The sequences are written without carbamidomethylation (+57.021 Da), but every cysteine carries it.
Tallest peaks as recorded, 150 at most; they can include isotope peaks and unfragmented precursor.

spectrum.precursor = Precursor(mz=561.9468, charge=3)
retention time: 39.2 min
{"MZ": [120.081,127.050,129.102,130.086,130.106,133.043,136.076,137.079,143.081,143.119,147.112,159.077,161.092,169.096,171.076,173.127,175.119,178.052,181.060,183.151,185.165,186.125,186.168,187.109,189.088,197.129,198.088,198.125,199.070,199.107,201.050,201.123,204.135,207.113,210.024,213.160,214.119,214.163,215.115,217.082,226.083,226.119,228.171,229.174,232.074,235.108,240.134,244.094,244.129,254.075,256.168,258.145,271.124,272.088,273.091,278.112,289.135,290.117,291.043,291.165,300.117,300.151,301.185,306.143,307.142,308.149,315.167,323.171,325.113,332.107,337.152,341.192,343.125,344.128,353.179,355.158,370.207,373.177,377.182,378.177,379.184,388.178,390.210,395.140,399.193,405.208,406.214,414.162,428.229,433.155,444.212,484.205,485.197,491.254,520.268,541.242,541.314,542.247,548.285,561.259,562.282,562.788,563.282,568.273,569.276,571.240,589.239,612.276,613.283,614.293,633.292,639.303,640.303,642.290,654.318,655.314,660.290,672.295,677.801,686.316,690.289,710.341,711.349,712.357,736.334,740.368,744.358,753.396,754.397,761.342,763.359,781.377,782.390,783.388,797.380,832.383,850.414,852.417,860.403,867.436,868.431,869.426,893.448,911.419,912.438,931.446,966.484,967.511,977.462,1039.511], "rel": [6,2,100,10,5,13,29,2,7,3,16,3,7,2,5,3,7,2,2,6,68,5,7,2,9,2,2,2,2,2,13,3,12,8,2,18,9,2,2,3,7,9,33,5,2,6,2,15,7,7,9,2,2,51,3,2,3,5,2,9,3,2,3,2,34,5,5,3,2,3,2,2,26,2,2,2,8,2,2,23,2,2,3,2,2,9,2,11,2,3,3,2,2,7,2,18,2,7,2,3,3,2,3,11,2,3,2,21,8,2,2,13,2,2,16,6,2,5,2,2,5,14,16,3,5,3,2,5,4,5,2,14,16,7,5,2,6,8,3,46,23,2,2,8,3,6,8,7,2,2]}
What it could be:
  LVTSEDKEAVAYACK (99%)
PTMs: only the fixed ones
Elemental formula: C72H118N18O26S
Theoretical neutral mass: 1682.8185 Da
Mass error: +0.0 ppm
Matched intensity: 42%
Bonds covered: 11 of 14
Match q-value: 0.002
Protein match: Aminopeptidase (Tb11.02.1070, Q386F5)
Position in protein: 672-686
Organism: Trypanosoma brucei
Precursor neutral mass: 1682.819 Da
Peak annotations:
m/z 147.112: y1
m/z 307.142: y2
m/z 378.177: y3
m/z 541.242: y4
m/z 271.124: y4^2
m/z 612.276: y5
m/z 711.349: y6
m/z 782.390: y7
m/z 911.419: y8
m/z 1039.511: y9
m/z 520.268: y9^2
m/z 642.290: y11^2
m/z 736.334: y13^2
m/z 213.160: b2
m/z 129.102: y1-H2O
m/z 130.086: y1-NH3
m/z 290.117: y2-NH3
m/z 633.292: y11-H2O^2
m/z 185.165: a2
m/z 300.151: internal EAV
m/z 306.143: internal AYA
m/z 332.107: internal SED
m/z 395.140: internal YAC
m/z 405.208: internal AVAY
m/z 433.155: internal TSED
m/z 133.043: Imm-C(cam)
m/z 136.076: Imm-Y
m/z 130.106: y1-H2O 13C
m/z 137.079: Imm-Y 13C
m/z 186.168: a2 13C
m/z 214.163: b2 13C
m/z 379.184: y3 13C
m/z 406.214: internal AVAY 13C
m/z 542.247: y4 13C
m/z 613.283: y5 13C
m/z 712.357: y6 13C
m/z 783.388: y7 13C

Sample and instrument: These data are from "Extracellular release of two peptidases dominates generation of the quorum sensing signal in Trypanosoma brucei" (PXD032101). This sample is of Trypanosoma brucei origin. For digestion, trypsin was used. Analysis was carried out on Q Exactive.